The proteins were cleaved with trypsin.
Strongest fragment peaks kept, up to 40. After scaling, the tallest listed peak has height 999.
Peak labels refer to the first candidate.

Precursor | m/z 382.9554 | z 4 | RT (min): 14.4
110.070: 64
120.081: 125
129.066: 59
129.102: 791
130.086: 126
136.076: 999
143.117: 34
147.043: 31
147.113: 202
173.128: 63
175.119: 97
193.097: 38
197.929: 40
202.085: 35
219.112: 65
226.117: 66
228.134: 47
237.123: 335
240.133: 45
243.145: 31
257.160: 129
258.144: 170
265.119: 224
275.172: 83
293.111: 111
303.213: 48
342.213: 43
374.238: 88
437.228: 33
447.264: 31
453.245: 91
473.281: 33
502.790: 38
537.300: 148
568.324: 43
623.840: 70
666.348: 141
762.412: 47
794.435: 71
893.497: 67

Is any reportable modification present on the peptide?
None to report.

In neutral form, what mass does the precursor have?
It comes to 1527.792 Da, via (m/z − 1.00728) × 4.

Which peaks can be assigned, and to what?
ion	m/z
y1 +K	147.113
y2 +Q	275.172
y3 +V	374.238
y4 +Y	537.300
y5 +E	666.348
y6 +K	794.435
y7 +V	893.497
y7²⁺	447.264
y9²⁺ +NK	568.324
b2 +TY	265.119
y1-H2O	129.102
y1-NH3	130.086
y2-H2O	257.160
y2-NH3	258.144
y8-NH3²⁺	502.790
y10-H2O²⁺	623.840
a2	237.123
internal VQ	228.134
internal NK	243.145
internal YE	293.111
internal NKV	342.213
immonium Y	136.076

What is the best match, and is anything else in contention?
1) TYENKVKEYVQK - almost certain

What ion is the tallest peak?
The signal at m/z 136.076 is annotated immonium Y: the immonium ion of tyrosine.

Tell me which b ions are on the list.
b2.

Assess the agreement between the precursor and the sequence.
Theory gives m/z 382.9556; the error is then -0.5 ppm.